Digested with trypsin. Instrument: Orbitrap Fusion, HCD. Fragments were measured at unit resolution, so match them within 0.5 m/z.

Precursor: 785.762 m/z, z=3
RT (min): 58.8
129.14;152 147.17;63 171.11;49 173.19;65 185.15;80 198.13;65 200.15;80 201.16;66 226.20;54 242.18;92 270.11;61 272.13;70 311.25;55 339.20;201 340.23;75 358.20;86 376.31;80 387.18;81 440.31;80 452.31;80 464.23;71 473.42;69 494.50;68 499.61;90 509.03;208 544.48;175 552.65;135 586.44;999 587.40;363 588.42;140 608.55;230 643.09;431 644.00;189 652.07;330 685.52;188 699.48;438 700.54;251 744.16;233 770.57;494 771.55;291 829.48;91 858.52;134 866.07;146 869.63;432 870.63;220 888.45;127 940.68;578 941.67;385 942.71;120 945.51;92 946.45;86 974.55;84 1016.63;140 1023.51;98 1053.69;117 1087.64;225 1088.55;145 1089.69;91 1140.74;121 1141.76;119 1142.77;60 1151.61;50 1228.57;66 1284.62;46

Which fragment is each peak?
- 129.14: y1-H2O
- 147.17: y1
- 242.18: b2
- 358.20: y3-H2O
- 376.31: y3
- 473.42: b8++
- 509.03: b9++
- 544.48: b10++
- 586.44: y5
- 587.40: y5 13C
- 608.55: b11++
- 643.09: b12-H2O++
- 652.07: b12++
- 699.48: y6
- 700.54: y6 13C
- 744.16: b14++
- 770.57: y7
- 771.55: y7 13C
- 858.52: b7
- 869.63: y8
- 870.63: y8 13C
- 940.68: y9
- 941.67: y9 13C
- 945.51: b8
- 1016.63: b9
- 1053.69: y10
- 1087.64: b10
- 1088.55: b10 13C
- 1140.74: y11
- 1284.62: b12-H2O

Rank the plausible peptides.
IQRM[+15.9949]PSESAAQSLAVALPLQTK (99%)

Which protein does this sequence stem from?
Pleiotropic regulator 1 (PLRG1, O43660), residues 114 to 135.

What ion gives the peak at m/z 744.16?
The peak at m/z 744.16 comes from b14++, that is, the first 14 residues (IQRMPSESAAQSLA), charge 2+.

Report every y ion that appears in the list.
y1, y3, y5, y6, y7, y8, y9, y10 and y11.